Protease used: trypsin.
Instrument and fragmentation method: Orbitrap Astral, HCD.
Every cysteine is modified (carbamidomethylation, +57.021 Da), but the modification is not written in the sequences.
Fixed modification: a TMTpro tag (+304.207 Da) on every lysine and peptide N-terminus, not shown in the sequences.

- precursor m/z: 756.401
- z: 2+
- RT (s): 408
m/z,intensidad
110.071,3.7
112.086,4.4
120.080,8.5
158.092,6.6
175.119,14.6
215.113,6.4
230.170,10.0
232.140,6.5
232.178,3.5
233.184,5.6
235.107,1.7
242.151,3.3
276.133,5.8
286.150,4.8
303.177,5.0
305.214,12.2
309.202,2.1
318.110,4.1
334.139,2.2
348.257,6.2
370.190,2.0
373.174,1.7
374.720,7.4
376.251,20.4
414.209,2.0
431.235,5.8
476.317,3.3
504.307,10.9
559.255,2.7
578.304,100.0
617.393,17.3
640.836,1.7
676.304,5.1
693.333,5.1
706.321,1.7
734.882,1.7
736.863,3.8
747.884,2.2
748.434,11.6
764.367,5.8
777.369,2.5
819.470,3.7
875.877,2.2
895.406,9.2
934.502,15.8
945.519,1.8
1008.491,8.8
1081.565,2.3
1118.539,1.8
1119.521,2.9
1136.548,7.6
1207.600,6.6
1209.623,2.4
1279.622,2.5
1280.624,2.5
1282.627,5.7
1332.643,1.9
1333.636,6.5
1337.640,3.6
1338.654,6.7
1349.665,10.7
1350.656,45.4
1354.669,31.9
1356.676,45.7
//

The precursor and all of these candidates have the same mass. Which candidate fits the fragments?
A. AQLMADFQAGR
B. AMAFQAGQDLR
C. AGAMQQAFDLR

A; AQLMADFQAGR. Ion matches (b and y): 18 for A, 3 for B and 5 for C.

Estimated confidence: secure
Assigned peaks: 578.304 [y5]; 376.251 [b1]; 617.393 [b3]; 934.502 [b6]; 175.119 [y1]; 305.214 [tag ion]; 748.434 [b4]; 504.307 [b2]; 895.406 [y8]; 1008.491 [y9]; 120.080 [immonium F]; 1136.548 [y10]; 158.092 [y1-NH3]; 232.140 [y2]; 215.113 [y2-NH3]; 348.257 [a1]; 276.133 [FQ internal]; 764.367 [y7]; 431.235 [y4]; 693.333 [y6]; 676.304 [y6-NH3]; 303.177 [y3]; 286.150 [y3-NH3]; 112.086 [immonium R-NH3]; 318.110 [MAD internal]; 819.470 [b5]; 242.151 [QL internal]; 476.317 [a2]; 1119.521 [y10-NH3]; 1209.623 [b8]; 1081.565 [b7]; 334.139 [ADF internal]; 747.884 [p-NH3(2+)]; 414.209 [y4-NH3]; 1118.539 [y10-H2O]